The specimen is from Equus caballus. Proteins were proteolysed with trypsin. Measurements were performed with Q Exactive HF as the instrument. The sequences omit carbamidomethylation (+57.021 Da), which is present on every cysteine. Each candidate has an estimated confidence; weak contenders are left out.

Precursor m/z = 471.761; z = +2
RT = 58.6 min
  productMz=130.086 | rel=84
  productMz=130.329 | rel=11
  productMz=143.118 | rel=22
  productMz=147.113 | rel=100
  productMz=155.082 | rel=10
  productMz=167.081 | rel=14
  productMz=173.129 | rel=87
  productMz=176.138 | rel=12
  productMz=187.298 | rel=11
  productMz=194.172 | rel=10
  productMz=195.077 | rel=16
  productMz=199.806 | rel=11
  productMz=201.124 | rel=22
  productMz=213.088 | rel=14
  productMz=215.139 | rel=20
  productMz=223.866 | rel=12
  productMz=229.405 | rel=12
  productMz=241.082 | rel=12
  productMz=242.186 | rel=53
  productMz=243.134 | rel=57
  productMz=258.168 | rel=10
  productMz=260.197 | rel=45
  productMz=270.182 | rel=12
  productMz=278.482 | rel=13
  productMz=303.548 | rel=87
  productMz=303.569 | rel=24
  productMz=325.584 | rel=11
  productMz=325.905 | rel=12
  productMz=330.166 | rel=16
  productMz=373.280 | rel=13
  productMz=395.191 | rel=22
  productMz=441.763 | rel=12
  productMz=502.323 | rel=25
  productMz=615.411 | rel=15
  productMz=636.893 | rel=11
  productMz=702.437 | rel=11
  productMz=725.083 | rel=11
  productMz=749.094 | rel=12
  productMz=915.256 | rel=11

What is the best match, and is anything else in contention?
- [-17.0265]-QESLELIK - 99%

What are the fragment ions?
130.086: y1-NH3
147.113: y1
213.088: a2
241.082: b2
242.186: y2-H2O
260.197: y2
330.166: int(ESL)
373.280: y3
502.323: y4
615.411: y5
702.437: y6

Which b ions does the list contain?
b2.

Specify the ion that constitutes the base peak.
mz=147.113; ion=y1; description=the last residue (K), charge 1+

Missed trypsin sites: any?
There are none.